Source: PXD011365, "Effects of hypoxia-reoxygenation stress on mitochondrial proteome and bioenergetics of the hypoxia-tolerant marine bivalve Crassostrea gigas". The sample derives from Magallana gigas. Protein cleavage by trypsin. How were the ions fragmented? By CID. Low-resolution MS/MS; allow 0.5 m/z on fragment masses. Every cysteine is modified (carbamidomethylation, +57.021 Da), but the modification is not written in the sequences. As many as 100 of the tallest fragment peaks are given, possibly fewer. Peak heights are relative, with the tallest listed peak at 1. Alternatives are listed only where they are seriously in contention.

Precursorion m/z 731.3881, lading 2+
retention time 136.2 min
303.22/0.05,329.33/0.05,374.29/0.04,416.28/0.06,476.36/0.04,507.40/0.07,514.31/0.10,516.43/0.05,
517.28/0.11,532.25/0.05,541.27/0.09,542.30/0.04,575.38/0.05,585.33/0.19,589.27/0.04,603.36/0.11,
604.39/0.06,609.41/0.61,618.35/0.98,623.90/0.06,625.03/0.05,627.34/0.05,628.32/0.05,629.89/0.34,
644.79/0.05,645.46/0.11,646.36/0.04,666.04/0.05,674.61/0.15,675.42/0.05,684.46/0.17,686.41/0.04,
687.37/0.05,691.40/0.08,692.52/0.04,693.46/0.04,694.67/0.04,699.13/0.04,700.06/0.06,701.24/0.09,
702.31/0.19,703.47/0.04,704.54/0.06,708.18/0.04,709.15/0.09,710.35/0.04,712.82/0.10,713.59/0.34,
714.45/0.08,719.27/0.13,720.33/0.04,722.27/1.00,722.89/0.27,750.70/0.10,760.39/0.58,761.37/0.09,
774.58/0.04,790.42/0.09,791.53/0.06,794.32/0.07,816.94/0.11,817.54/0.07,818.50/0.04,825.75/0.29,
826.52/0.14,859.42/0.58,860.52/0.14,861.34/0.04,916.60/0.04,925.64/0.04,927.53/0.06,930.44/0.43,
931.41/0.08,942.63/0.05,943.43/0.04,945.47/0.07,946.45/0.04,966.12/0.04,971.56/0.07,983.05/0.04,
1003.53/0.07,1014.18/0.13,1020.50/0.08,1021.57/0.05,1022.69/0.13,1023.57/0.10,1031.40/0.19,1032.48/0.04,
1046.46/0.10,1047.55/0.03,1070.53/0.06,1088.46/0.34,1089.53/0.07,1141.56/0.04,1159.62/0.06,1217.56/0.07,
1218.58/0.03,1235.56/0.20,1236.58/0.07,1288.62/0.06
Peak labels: 303.22 (y2); 416.28 (y3); 517.28 (y4); 645.46 (y5); 760.39 (y6); 859.42 (y7); 930.44 (y8); 1031.40 (y9); 1088.46 (y10); 1235.56 (y11); 618.35 (y11(2+)); 374.29 (b3); 532.25 (b5); 603.36 (b6); 702.31 (b7); 817.54 (b8); 945.47 (b9); 1046.46 (b10); 1159.62 (b11); 627.34 (y5-H2O); 628.32 (y5-NH3); 1070.53 (y10-H2O); 1217.56 (y11-H2O); 609.41 (y11-H2O(2+)); 514.31 (b5-H2O); 585.33 (b6-H2O); 684.46 (b7-H2O); 927.53 (b9-H2O); 1141.56 (b11-H2O); 1288.62 (b12-H2O); 722.27 (parent-H2O(2+)); 604.39 (b6 13C); 646.36 (y5 13C); 703.47 (b7 13C); 761.37 (y6 13C); 818.50 (b8 13C); 860.52 (y7 13C); 931.41 (y8 13C); 946.45 (b9 13C); 1032.48 (y9 13C); 1047.55 (b10 13C); 1089.53 (y10 13C); 1236.58 (y11 13C)
Best hit: LLFGTAVDQTLFH
Conf.: confident, 99%
Mods: none
Formula: C69H104N16O19
Calculated monoisotopic mass: 1460.7664 Da
Error: -3.2 ppm
Explained intensity: 62%
Bonds covered: 10 of 12
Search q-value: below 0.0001
Neutral mass: 1460.762 Da
Stretches of unproven order: F12-H13